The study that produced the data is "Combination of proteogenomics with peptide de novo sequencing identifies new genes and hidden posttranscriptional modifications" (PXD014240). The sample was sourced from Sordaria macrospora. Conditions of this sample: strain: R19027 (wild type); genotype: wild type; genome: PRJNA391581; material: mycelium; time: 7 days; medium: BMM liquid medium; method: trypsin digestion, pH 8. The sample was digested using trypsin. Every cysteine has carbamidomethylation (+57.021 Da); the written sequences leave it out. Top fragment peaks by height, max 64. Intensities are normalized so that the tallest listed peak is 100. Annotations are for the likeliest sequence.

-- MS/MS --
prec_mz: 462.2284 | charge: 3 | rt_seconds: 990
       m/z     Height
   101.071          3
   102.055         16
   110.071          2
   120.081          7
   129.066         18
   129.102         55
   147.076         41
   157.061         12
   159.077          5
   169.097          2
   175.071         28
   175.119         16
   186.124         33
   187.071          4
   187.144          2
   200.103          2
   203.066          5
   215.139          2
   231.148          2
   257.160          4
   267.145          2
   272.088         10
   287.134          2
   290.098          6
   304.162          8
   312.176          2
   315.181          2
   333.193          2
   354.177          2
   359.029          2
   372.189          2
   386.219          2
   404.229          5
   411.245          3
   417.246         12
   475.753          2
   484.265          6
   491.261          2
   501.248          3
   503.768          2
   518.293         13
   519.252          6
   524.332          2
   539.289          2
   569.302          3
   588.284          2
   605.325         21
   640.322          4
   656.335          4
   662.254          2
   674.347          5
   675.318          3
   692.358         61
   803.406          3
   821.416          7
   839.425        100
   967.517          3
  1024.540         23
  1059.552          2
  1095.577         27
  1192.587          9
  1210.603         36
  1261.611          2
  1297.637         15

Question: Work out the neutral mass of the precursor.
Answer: Subtract 1.00728 from the m/z and multiply the result by 3: 1383.663 Da.

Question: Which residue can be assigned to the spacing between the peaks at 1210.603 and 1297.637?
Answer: The observed gap, 87.034, agrees with the residue mass of serine (S), 87.032.

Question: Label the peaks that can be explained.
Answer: 175.119 y1 +R; 304.162 y2 +E; 417.246 y3 +L; 518.293 y4 +T; 605.325 y5 +S; 692.358 y6 +S; 839.425 y7 +F; 967.517 y8 +K; 484.265 y8 2+; 1024.540 y9 +G; 1095.577 y10 +A; 1210.603 y11 +D; 1297.637 y12 +S; 175.071 b2 +SS; 290.098 b3 +D; 287.134 y2-NH3; 674.347 y6-H2O; 821.416 y7-H2O; 475.753 y8-NH3 2+; 503.768 y9-H2O 2+; 539.289 y10-H2O 2+; 1192.587 y11-H2O; 640.322 y12-H2O 2+; 157.061 b2-H2O; 272.088 b3-H2O; 147.076 a2; 101.071 int AG-CO; 129.066 int AG; 159.077 int DA-CO; 186.124 int GK; 187.071 int DA; 187.144 int TL-CO; 203.066 int SD; 215.139 int TL; 257.160 int AGK; 333.193 int GKF; 372.189 int DAGK; 404.229 int AGKF; 102.055 imm E; 120.081 imm F

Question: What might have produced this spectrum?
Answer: SSDAGKFSSTLER - 99%

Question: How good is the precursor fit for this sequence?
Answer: +0.3 ppm, based on a calculated m/z of 462.2283.

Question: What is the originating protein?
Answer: Tricalbin (SMACR_02980, A0A8S8ZX74), residues 876 to 888.

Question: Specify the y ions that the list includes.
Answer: y1, y2, y3, y4, y5, y6, y7, y8, y9, y10, y11 and y12.